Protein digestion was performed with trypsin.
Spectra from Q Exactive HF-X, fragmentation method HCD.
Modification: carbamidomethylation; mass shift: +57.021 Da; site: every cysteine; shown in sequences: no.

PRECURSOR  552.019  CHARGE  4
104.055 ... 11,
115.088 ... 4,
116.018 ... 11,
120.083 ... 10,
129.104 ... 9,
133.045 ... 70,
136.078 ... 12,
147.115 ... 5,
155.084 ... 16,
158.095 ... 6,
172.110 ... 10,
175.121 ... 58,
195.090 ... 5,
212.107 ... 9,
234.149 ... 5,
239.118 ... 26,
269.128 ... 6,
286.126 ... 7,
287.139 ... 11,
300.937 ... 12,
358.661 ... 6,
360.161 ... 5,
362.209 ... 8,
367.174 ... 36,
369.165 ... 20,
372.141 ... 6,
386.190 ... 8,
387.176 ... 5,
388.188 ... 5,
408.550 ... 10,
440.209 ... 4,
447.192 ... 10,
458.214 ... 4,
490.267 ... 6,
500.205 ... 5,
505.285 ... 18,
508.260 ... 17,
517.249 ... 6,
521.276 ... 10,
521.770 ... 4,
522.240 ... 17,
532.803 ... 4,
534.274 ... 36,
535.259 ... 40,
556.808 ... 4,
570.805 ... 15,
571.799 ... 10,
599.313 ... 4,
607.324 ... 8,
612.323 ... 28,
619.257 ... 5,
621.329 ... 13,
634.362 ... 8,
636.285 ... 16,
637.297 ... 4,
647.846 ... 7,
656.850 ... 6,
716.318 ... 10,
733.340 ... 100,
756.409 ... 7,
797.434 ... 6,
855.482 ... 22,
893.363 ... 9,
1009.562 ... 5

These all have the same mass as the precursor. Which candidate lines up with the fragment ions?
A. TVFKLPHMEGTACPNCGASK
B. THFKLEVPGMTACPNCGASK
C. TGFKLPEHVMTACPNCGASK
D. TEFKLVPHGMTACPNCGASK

Chosen: B (THFKLEVPGMTACPNCGASK). Match counts for b and y ions: 12 for A, 18 for B, 14 for C and 14 for D.

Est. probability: 99%
Peak identities:
104.055: M immonium
120.083: F immonium
129.104: y1-H2O
133.045: C(cam) immonium
147.115: y1
155.084: int(PG)
212.107: int(PN)
234.149: y2
239.118: b2
286.126: int(PGM)
358.661: y7-NH3++
362.209: y4
367.174: y7++
372.141: int(CPN)
386.190: b3
387.176: int(PGMT)
447.192: y8++
458.214: int(PGMTA)
505.285: b9++
522.240: y5
570.805: b10++
612.323: b11-H2O++
619.257: y6-NH3
621.329: b11++
636.285: y6
647.846: b12-H2O++
656.850: b12++
716.318: y14-H2O++
733.340: y7
756.409: b6
855.482: b7
893.363: y8
1009.562: b9